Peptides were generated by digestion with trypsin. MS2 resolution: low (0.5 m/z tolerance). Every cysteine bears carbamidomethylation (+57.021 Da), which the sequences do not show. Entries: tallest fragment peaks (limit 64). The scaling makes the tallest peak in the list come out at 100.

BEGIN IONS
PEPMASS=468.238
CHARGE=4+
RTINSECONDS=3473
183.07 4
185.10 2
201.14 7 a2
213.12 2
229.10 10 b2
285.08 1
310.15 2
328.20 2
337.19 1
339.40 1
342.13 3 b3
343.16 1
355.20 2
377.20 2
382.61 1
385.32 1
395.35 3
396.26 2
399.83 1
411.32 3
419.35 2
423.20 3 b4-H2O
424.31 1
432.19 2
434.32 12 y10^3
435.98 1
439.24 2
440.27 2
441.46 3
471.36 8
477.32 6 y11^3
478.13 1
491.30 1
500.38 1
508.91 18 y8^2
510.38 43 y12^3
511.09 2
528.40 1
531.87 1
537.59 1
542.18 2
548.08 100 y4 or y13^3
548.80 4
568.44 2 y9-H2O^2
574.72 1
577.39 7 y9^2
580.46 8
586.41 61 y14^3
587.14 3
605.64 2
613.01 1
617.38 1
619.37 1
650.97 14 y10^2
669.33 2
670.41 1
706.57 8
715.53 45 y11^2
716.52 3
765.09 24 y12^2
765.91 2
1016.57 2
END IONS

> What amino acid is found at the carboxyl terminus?
Arginine (R).

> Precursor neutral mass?
Multiplying (m/z − 1.00728) by 4 gives a neutral mass of 1868.923 Da.

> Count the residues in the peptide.
Residue count: 15.

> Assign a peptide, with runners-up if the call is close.
IDLVEFHPAYHELMR
Confidence in the match: near certain, 99%
Other contenders: none found

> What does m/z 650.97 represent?
The ion observed at m/z 650.97 is y10^2. It represents the last 10 residues (FHPAYHELMR), charge 2+.

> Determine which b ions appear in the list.
b2 and b3.